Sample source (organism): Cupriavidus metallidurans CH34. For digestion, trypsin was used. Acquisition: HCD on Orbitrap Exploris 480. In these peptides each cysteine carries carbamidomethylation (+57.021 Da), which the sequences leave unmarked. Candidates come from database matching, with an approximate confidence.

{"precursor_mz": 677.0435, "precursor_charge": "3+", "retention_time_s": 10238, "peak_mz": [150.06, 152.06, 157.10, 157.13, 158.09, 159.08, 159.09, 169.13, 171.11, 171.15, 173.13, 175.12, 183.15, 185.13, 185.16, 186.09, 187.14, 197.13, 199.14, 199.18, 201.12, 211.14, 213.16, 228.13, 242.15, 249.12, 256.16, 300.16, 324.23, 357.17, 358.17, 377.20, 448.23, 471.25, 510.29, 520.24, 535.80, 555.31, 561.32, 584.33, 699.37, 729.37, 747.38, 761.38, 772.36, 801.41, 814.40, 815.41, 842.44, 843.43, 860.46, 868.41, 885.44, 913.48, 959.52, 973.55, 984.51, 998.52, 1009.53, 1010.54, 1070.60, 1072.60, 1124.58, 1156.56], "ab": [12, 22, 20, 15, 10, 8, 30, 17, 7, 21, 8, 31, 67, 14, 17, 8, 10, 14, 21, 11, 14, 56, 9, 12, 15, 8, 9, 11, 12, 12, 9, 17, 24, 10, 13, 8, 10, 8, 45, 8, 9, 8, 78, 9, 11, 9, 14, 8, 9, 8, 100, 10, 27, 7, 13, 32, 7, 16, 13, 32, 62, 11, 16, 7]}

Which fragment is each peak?
175.12 is y1+, 377.20 is y3+, 448.23 is y4+, 561.32 is y5+, 747.38 is y7+, 973.55 is y9+, 1070.60 is y10+, 535.80 is y10++, 199.14 is b2+, 959.52 is b9+, 158.09 is y1-NH3+, 729.37 is y7-H2O+, 842.44 is b8-H2O+, 843.43 is b8-NH3+, 171.15 is a2+, 157.10 is int GV, 157.13 is int LA-CO, 159.08 is int TG, 169.13 is int VP-CO, 183.15 is int PL-CO, 185.13 is int LA, 185.16 is int VL-CO, 197.13 is int VP, 211.14 is int PL, 213.16 is int VL, 242.15 is int LQ, 249.12 is int FT, 256.16 is int LAA, 300.16 is int LAD, 324.23 is int PLL, 510.29 is int PLLAD

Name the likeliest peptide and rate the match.
#1 VVLQDFTGVPLLADLAAMR, probability 99%

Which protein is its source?
Aconitate hydratase (acnA2, Q1LKF7), residues 87 to 105.